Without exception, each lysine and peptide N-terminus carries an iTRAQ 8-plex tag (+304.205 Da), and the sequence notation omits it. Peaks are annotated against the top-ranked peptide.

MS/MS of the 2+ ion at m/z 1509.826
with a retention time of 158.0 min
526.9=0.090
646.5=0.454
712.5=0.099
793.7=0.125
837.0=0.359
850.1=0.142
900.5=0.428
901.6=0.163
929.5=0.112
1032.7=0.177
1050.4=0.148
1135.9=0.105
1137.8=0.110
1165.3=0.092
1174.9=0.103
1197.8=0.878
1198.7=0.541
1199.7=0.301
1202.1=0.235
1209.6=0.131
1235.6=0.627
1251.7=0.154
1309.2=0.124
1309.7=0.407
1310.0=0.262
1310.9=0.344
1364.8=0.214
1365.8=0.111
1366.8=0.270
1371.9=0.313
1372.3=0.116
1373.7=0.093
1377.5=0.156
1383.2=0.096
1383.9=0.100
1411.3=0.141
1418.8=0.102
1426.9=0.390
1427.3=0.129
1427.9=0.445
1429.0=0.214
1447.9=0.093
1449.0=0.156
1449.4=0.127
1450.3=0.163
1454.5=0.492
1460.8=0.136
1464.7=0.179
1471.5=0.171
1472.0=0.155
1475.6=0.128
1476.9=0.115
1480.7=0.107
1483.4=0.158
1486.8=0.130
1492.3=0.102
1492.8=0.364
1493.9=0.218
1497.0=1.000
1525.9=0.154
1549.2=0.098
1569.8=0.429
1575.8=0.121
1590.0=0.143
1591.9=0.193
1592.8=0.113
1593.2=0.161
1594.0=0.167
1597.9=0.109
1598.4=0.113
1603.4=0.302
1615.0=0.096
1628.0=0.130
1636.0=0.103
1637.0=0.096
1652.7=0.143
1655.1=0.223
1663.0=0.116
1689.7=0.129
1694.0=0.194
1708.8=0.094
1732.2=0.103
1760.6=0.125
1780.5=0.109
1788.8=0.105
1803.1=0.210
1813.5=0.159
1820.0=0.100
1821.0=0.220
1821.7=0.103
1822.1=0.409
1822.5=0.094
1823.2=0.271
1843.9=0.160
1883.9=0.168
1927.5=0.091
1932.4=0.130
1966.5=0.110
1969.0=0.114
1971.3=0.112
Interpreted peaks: y8 (1197.8) | y8 M+1 (1198.7) | b3 (646.5) | y5 (900.5) | b14 (1822.1) | y10 (1426.9) | y12 (1655.1) | b10 (1364.8) | b13 (1694.0) | b7-H2O (1032.7) | y5 M+1 (901.6) | y11 (1525.9) | b9 (1251.7) | b4 (793.7) | b11-NH3 (1476.9) | y15 (1969.0) | b10 M+1 (1365.8) | b8 (1137.8) | y3 (712.5)
Possible peptides:
1) LLDFGSLSNLQ[Deamidated]VTQPTVGMNFK (prob. 50%)
2) LLDFGSLSNLQVTQPTVGMNFK isolated at M+1 (prob. 40%)

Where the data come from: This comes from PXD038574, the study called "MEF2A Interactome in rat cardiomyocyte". Sample origin: Rattus norvegicus. Experimental condition: strain: Sprague Dawley; material: primary neonatal cardiomyocytes; treatment: anti-Flag immunoprecipitation; medium: DMEM/F12 with 10% fetal bovine serum; mixed conditions: 3 Flag-MEF2A transfected and 3 non-transfected control IPs. Peptides were produced with trypsin as the protease. Fragmentation: CID; instrument: Orbitrap Fusion. Low-resolution MS/MS; allow 0.5 m/z on fragment masses.